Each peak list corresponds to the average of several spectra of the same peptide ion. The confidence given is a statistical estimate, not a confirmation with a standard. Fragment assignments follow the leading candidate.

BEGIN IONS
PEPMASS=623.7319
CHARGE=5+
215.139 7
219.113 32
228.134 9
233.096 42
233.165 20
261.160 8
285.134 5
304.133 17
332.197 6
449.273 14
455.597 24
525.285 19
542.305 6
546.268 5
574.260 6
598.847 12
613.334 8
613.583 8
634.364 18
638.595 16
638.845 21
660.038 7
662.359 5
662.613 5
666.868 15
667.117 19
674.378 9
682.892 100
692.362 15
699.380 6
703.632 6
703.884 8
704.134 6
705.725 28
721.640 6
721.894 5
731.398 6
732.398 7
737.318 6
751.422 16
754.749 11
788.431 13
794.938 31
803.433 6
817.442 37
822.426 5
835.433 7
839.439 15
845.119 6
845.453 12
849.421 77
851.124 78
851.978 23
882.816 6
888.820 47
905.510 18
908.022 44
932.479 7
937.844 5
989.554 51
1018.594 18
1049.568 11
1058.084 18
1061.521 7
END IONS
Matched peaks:
int(LT) 215.139
int(AF) 219.113
b2 233.096
int(FL-28) 233.165
int(FL) 261.160
int(FH) 285.134
b3 304.133
int(AFL) 332.197
y7^2+ 449.273
y12^3+ 455.597
y9^2+ 542.305
y10^2+ 598.847
y11^2+ 634.364
y17^3+ 660.038
y12-17^2+ 674.378
y12^2+ 682.892
y18^3+ 705.725
y13^2+ 751.422
y19^3+ 754.749
y20^3+ 788.431
y14^2+ 794.938
y21^3+ 817.442
y22^3+ 851.124
y23^3+ 888.820
y16^2+ 908.022
y24^3+ 937.844
y17^2+ 989.554
y18-17^2+ 1049.568
y18^2+ 1058.084
Best candidate: TMAFLTSTFHYLLSHPAIADRKVNQPR
Conf.: almost certain, 99%
Mods: none | Share of listed intensity explained: 63% | Bond coverage: 17 of 26 | Protein's organism: Escherichia coli

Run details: Sample: Escherichia coli. Ion dissociation was performed by HCD.